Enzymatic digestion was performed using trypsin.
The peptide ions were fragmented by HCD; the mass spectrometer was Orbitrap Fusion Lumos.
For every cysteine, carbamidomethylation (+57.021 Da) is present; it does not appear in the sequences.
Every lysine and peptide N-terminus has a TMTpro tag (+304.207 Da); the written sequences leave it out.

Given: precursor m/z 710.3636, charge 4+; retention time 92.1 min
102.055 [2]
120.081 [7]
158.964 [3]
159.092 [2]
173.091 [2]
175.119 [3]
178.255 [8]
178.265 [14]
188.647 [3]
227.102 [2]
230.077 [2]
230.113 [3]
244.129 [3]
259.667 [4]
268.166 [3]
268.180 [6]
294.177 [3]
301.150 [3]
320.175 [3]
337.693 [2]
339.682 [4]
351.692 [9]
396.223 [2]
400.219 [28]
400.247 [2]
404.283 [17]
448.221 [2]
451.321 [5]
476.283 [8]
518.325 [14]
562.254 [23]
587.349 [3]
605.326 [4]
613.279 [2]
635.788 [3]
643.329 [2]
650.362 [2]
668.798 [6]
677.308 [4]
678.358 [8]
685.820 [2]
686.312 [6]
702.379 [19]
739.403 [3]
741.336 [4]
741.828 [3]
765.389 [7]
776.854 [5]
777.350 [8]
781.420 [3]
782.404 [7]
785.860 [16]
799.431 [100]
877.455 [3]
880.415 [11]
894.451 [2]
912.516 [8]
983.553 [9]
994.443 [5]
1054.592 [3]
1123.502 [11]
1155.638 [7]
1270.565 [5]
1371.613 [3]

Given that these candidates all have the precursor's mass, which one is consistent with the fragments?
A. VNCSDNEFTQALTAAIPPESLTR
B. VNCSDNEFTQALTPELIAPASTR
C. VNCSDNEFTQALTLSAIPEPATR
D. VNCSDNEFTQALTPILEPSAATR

Candidate A: VNCSDNEFTQALTAAIPPESLTR. The b and y ions that match come to 19 for A, 12 for B, 12 for C and 12 for D.

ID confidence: 0.99
Identified fragments: 102.055 (E immonium) | 120.081 (F immonium) | 173.091 (int(TA)) | 175.119 (y1) | 227.102 (int(PE)) | 230.077 (int(DN)) | 230.113 (int(TQ)) | 244.129 (int(TAA)) | 301.150 (int(TQA)) | 351.692 (y6^2) | 400.219 (y7^2) | 404.283 (b1) | 448.221 (int(FTQA)) | 476.283 (y4) | 518.325 (b2) | 605.326 (y5) | 650.362 (a3) | 678.358 (b3) | 702.379 (y6) | 765.389 (b4) | 781.420 (y7-18) | 782.404 (y7-17) | 799.431 (y7) | 880.415 (b5) | 912.516 (y8) | 983.553 (y9) | 1054.592 (y10) | 1123.502 (b7) | 1155.638 (y11) | 1270.565 (b8) | 1371.613 (b9)